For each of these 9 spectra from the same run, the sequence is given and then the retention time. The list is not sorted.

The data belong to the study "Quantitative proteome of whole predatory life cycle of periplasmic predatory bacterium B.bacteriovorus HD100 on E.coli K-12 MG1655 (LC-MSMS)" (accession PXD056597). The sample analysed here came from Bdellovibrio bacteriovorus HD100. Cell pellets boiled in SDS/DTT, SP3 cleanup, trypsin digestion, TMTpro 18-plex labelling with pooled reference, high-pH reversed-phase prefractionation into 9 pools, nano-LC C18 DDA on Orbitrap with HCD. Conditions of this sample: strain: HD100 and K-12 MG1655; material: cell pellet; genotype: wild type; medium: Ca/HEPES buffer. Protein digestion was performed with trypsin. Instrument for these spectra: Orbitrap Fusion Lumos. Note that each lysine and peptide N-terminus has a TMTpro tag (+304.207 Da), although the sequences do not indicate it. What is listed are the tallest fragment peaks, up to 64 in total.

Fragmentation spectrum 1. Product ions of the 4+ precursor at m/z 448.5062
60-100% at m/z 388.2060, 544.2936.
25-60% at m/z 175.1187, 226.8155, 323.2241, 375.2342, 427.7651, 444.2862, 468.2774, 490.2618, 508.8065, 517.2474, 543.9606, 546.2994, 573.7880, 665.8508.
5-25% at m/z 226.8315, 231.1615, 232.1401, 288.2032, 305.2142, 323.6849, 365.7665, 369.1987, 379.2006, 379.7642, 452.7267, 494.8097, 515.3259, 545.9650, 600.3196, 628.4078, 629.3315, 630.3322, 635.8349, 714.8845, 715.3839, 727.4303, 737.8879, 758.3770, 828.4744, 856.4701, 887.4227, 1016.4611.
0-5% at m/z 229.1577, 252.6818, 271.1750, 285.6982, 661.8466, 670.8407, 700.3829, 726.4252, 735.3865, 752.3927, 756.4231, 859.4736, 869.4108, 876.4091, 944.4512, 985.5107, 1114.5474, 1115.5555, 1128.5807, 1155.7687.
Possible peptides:
* RALLEEERDSLR	secure, 99%
Peak assignments:
388.2060	y6^2
444.2862	b5^2
323.2241	b3^2
175.1187	y1
573.7880	y9^2
665.8508	y11^2
375.2342	y3
517.2474	y8^2
508.8065	b6^2
490.2618	y4
515.3259	b2-NH3
323.6849	y5^2
630.3322	y10^2
452.7267	y7^2
379.7642	b4^2
629.3315	y5-NH3
288.2032	y2
305.2142	cleaved tag
231.1615	b1^2
379.2006	y6-H2O^2
887.4227	y7-NH3
758.3770	y6-NH3
1016.4611	y8-NH3
628.4078	b3-NH3
271.1750	y2-NH3
700.3829	b9-NH3^2
Retention time: 48.0 min

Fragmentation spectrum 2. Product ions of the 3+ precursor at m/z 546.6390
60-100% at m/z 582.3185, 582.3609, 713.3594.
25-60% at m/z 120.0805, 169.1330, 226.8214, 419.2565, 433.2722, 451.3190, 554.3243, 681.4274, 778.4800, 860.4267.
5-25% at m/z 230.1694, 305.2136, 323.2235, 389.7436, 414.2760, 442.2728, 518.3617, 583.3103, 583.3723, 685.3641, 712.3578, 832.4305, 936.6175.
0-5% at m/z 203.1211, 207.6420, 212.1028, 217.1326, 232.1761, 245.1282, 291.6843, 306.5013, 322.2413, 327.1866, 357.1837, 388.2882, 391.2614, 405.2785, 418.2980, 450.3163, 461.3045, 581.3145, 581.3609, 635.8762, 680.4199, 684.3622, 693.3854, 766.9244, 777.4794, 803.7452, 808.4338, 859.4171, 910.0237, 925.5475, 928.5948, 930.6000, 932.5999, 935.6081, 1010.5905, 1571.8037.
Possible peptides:
* NYMFPVMK	secure, 99%
Peak assignments:
713.3594	b3
582.3185	b2
582.3609	y2
451.3190	y1
120.0805	immonium F
860.4267	b4
419.2565	b1
778.4800	y4
681.4274	y3
554.3243	a2
685.3641	a3
832.4305	a4
389.7436	y4^2
305.2136	cleaved tag
245.1282	FP internal
391.2614	a1
925.5475	y5
217.1326	FP-CO internal
291.6843	y2^2
Retention time: 80.4 min

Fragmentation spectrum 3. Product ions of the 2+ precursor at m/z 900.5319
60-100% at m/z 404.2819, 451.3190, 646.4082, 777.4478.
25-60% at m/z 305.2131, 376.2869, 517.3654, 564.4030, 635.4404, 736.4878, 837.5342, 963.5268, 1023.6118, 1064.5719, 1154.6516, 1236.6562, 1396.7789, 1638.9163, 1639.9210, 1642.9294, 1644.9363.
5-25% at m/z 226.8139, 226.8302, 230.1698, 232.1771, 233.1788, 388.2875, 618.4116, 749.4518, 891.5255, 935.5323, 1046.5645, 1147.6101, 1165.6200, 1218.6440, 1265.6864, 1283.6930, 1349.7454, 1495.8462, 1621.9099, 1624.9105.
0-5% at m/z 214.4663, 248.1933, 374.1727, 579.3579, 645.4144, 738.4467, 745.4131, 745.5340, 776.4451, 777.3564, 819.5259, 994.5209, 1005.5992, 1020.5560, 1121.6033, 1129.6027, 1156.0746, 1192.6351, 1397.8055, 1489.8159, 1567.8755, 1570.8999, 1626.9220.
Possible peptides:
* VLEMWTTALK	secure, 99%
Peak assignments:
404.2819	b1
646.4082	b3
451.3190	y1
777.4478	b4
564.4030	y2
837.5342	y5
517.3654	b2
736.4878	y4
376.2869	a1
635.4404	y3
963.5268	b5
305.2131	cleaved tag
1023.6118	y6
1064.5719	b6
1154.6516	y7
1236.6562	b8
1396.7789	y9
1349.7454	b9
935.5323	a5
1147.6101	b7-H2O
1218.6440	b8-H2O
1165.6200	b7
1283.6930	y8
618.4116	a3
749.4518	a4
1046.5645	b6-H2O
891.5255	p-H2O^2
1265.6864	y8-H2O
374.1727	LEM internal
1005.5992	y6-H2O
819.5259	y5-H2O
Retention time: 90.5 min

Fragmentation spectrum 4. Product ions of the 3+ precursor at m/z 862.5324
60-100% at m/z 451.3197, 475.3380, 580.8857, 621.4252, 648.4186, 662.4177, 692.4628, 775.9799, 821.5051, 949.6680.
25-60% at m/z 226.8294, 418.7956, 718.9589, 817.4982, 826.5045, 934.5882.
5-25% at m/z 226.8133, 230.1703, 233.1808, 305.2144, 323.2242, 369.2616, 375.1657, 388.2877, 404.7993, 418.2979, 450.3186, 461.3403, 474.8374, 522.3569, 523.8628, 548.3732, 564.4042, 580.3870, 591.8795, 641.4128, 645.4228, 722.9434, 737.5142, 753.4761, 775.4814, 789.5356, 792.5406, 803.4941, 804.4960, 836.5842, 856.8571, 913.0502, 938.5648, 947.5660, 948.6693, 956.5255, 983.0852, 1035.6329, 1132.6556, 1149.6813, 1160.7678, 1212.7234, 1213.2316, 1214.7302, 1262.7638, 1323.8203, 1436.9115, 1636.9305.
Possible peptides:
* KVLPNYLNTLEAGLK	secure, 99%
Peak assignments:
662.4177	b6^2
475.3380	b3^2
451.3197	y1
621.4252	y3
692.4628	y4
775.9799	b8^2
580.8857	b5^2
949.6680	b3
821.5051	y5
718.9589	b7^2
826.5045	b9^2
817.4982	b9-H2O^2
418.7956	b2^2
934.5882	y6
1149.6813	y8
564.4042	y2
836.5842	b2
1035.6329	y7
737.5142	b1
947.5660	b11^2
803.4941	y5-H2O
369.2616	b1^2
1636.9305	y12
1436.9115	b7
856.8571	p-NH3^3
375.1657	PNY internal
523.8628	b4^2
983.0852	b12^2
1262.7638	y9
1160.7678	b5
305.2144	cleaved tag
1323.8203	b6
1132.6556	y8-NH3
938.5648	b11-H2O^2
Retention time: 84.6 min

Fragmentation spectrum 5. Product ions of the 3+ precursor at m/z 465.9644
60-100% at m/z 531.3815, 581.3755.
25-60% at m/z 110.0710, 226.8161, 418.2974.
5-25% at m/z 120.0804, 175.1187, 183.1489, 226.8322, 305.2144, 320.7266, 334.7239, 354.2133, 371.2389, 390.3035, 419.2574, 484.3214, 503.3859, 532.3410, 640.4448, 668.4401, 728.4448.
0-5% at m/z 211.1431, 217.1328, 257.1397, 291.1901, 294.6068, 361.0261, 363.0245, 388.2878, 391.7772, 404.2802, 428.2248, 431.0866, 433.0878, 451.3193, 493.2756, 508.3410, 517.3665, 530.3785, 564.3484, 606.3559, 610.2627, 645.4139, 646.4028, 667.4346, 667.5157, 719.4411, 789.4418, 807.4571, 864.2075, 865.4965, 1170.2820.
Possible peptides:
* ILHFPLPVR	secure, 99%
Peak assignments:
531.3815	b2
581.3755	y5
418.2974	b1
110.0710	immonium H
354.2133	y3-NH3
371.2389	y3
334.7239	b3^2
728.4448	y6
120.0804	immonium F
668.4401	b3
484.3214	y4
175.1187	y1
305.2144	cleaved tag
390.3035	a1
183.1489	PL-CO internal
640.4448	a3
503.3859	a2
564.3484	y5-NH3
211.1431	PL internal
865.4965	y7
291.1901	y5^2
Retention time: 80.7 min

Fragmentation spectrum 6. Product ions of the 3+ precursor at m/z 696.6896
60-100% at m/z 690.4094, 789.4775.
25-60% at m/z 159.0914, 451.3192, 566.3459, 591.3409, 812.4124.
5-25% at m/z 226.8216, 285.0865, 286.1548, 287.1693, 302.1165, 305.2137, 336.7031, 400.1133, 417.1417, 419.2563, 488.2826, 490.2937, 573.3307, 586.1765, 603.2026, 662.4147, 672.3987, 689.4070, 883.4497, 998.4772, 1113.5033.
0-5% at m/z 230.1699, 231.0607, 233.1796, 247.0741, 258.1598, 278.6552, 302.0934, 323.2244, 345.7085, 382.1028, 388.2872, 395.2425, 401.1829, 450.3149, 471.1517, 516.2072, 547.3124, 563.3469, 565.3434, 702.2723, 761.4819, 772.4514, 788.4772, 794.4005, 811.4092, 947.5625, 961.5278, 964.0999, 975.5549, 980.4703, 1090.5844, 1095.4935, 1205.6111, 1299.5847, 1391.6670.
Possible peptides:
* NATVVWDDADMDK	secure, 99%
Peak assignments:
690.4094	b4
789.4775	b5
566.3459	y2
591.3409	b3
451.3192	y1
159.0914	immonium W
812.4124	y4
573.3307	b3-H2O
672.3987	b4-H2O
417.1417	WDD internal
490.2937	b2
662.4147	a4
419.2563	b1
305.2137	cleaved tag
1113.5033	y7
998.4772	y6
883.4497	y5
286.1548	VW internal
761.4819	a5
401.1829	VWD internal
516.2072	VWDD internal
975.5549	b6
258.1598	VW-CO internal
231.0607	DD internal
563.3469	a3
1299.5847	y8
794.4005	y4-H2O
247.0741	DM internal
1090.5844	b7
1391.6670	b10
1205.6111	b8
1095.4935	y7-H2O
772.4514	b5-NH3
947.5625	a6
980.4703	y6-H2O
Retention time: 69.0 min

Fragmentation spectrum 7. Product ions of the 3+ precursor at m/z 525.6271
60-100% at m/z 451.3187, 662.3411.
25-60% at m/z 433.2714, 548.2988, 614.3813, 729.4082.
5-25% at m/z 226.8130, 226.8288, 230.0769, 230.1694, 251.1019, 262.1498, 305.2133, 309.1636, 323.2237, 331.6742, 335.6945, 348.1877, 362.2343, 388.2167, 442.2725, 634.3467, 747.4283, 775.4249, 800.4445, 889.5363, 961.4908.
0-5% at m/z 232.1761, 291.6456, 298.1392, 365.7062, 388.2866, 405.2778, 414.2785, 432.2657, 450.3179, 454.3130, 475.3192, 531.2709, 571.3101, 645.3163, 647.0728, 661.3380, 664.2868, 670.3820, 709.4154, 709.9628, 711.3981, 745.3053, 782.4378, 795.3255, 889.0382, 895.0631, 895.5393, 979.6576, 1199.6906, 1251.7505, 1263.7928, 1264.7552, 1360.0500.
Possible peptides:
* QDNLADYK	secure, 99%
Peak assignments:
662.3411	b3
451.3187	y1
729.4082	y3
614.3813	y2
433.2714	b1
548.2988	b2
305.2133	cleaved tag
800.4445	y4
634.3467	a3
961.4908	b6
775.4249	b4
747.4283	a4
230.0769	DN internal
711.3981	y3-H2O
531.2709	b2-NH3
645.3163	b3-NH3
782.4378	y4-H2O
405.2778	a1
Retention time: 53.2 min

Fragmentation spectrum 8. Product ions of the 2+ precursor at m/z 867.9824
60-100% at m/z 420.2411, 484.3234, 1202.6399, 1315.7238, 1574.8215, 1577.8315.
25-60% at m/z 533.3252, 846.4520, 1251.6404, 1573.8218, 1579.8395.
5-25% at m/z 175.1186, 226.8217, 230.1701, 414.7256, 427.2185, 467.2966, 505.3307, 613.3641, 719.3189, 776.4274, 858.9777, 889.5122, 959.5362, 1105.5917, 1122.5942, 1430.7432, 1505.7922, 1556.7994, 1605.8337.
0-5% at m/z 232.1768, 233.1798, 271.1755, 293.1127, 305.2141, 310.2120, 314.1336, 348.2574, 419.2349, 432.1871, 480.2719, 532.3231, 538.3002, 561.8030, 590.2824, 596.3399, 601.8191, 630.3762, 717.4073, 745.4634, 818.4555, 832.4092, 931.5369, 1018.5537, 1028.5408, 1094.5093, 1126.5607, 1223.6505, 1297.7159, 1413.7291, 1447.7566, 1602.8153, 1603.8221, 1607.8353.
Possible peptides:
* DLPSEIYEPVIR	secure, 99%
Peak assignments:
1315.7238	y11
420.2411	b1
1202.6399	y10
484.3234	y4
533.3252	b2
1251.6404	b8
846.4520	b5
959.5362	b6
889.5122	y7
175.1186	y1
467.2966	y4-NH3
1122.5942	b7
505.3307	a2
776.4274	y6
858.9777	p-H2O^2
1105.5917	y9
613.3641	y5
719.3189	PSEIYE internal
427.2185	LPSE internal
271.1755	y2-NH3
1018.5537	y8
314.1336	PSE internal
818.4555	a5
305.2141	cleaved tag
630.3762	b3
1447.7566	b10
310.2120	PVI internal
293.1127	YE internal
717.4073	b4
1297.7159	y11-H2O
596.3399	y5-NH3
1223.6505	a8
590.2824	PSEIY internal
931.5369	a6
601.8191	y10^2
Retention time: 74.9 min

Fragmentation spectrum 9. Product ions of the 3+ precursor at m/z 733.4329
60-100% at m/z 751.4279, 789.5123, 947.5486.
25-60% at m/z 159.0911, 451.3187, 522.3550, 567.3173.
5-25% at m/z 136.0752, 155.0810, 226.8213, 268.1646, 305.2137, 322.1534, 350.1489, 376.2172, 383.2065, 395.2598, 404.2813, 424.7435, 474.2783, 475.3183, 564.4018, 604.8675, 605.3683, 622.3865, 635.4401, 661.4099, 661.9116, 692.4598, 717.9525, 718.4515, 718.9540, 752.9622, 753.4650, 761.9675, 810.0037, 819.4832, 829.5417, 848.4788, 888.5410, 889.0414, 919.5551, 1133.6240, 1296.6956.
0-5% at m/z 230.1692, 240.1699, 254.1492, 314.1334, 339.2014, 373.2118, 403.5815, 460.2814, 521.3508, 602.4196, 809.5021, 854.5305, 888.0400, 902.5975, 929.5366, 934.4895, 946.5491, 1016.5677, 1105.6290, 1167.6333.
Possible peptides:
* VAFEPVWYLPGIAK	secure, 99%
Peak assignments:
751.4279	b4
947.5486	b6
789.5123	y5
159.0911	immonium W
522.3550	y2
451.3187	y1
395.2598	y5^2
692.4598	y4
1133.6240	b7
136.0752	immonium Y
622.3865	b3
404.2813	b1
635.4401	y3
475.3183	b2
155.0810	PG internal
848.4788	b5
268.1646	LPG internal
919.5551	a6
322.1534	WY-CO internal
383.2065	PVW internal
1296.6956	b8
305.2137	cleaved tag
350.1489	WY internal
902.5975	y6
339.2014	PGIA internal
1105.6290	a7
929.5366	b6-H2O
Retention time: 92.5 min